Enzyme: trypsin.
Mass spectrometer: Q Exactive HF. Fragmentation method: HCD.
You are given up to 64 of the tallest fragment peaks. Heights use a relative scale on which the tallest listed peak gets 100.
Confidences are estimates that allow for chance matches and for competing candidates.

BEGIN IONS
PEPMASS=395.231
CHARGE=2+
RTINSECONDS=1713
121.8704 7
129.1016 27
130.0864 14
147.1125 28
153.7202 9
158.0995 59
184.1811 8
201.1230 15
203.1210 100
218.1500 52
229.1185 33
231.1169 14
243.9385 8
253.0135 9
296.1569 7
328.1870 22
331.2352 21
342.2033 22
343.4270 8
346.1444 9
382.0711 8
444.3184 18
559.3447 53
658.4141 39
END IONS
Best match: MVDLIAK
Match confidence: moderate
Other possibilities: MVDIIAK (very low)
The I/L forms fit the peaks equally well.
Annotated peaks (best match): 129.1016 = y1-H2O, 130.0864 = y1-NH3, 147.1125 = y1, 201.1230 = y2-NH3, 203.1210 = a2, 218.1500 = y2, 229.1185 = internal DL, 231.1169 = b2, 328.1870 = internal VDL, 331.2352 = y3, 342.2033 = internal DLI, 346.1444 = b3, 444.3184 = y4, 559.3447 = y5, 658.4141 = y6